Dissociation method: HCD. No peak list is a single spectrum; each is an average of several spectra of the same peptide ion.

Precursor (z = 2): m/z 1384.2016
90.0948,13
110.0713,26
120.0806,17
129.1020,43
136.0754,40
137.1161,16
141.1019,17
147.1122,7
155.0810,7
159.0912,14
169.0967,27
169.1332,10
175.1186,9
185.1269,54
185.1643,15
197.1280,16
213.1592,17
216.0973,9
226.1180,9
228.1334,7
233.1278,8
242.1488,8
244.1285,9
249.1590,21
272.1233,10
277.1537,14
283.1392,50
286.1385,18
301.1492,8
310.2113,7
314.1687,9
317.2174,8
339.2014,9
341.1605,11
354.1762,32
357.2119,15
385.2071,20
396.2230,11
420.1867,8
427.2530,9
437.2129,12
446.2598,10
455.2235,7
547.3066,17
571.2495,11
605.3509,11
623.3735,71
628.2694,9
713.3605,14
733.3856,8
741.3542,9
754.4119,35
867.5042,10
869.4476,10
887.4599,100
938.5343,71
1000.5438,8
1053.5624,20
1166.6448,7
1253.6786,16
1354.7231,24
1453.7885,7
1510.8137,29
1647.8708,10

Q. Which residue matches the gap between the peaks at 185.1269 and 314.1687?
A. Subtraction gives 129.0418, which matches the residue mass of glutamate (E) (129.0426).

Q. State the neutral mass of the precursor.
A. In daltons, 2766.389, from (m/z − 1.00728) × 2.

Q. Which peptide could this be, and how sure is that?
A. LYPANATTNSSHGVTSIDAIMPVLER[+10.0083]
Probability: 99%

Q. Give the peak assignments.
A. {"110.0713": "Imm-H", "136.0754": "Imm-Y", "141.1019": "int PA-CO", "169.0967": "int PA", "169.1332": "int PV-CO", "185.1269": "y(1)", "185.1643": "int VL-CO", "197.1280": "int PV", "213.1592": "int VL", "216.0973": "int TN", "249.1590": "a(2)", "277.1537": "b(2)", "283.1392": "int PAN", "310.2113": "int PVL", "314.1687": "y(2)", "354.1762": "int PANA", "427.2530": "y(3)", "455.2235": "int PANAT", "623.3735": "y(5)", "713.3605": "b(7)-H2O", "754.4119": "y(6)", "867.5042": "y(7)", "938.5343": "y(8)", "1053.5624": "y(9)", "1166.6448": "y(10)", "1253.6786": "y(11)", "1354.7231": "y(12)", "1453.7885": "y(13)", "1510.8137": "y(14)", "1647.8708": "y(15)"}

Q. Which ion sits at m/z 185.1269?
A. m/z 185.1269: y(1), the last residue (R), charge 1+.

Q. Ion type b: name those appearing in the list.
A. b2.